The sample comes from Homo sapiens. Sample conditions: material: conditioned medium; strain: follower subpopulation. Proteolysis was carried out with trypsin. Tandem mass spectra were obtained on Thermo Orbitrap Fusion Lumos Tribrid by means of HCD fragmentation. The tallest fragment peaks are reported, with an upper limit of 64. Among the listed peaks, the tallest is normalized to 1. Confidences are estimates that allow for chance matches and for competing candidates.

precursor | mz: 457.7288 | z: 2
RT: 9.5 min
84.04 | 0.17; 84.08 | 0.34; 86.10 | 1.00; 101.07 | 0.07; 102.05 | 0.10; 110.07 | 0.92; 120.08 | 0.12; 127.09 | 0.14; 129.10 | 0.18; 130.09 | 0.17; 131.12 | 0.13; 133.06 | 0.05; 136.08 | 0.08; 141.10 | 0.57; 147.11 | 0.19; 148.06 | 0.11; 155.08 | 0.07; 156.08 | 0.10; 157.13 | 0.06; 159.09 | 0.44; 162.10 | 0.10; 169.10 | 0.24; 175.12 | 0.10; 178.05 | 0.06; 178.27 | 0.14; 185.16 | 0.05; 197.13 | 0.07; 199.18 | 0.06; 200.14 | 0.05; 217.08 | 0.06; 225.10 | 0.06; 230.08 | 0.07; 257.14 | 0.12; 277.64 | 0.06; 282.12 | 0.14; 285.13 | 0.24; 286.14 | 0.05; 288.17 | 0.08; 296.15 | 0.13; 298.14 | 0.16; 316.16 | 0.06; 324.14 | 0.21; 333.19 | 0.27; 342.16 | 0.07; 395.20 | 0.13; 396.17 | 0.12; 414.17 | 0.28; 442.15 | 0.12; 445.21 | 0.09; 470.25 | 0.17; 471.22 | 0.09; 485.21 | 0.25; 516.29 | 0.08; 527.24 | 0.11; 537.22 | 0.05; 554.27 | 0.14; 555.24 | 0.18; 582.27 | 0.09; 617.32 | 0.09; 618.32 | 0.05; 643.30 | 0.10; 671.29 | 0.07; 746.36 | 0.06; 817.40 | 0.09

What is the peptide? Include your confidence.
{"PAEFHWK": "99%"}

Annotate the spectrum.
- y1, 147.11
- y2, 333.19
- y3, 470.25
- y4, 617.32
- y5, 746.36
- y6, 817.40
- b2, 169.10
- b3, 298.14
- b4, 445.21
- b5, 582.27
- y1-H2O, 129.10
- y1-NH3, 130.09
- y2-NH3, 316.16
- a2, 141.10
- a5, 554.27
- int EFH-H2O, 396.17
- int EFH, 414.17
- int FHW, 471.22
- int AEFH, 485.21
- Imm-E-H2O, 84.04
- Imm-K-NH3, 84.08
- Imm-E, 102.05
- Imm-H, 110.07
- Imm-F, 120.08
- Imm-W, 159.09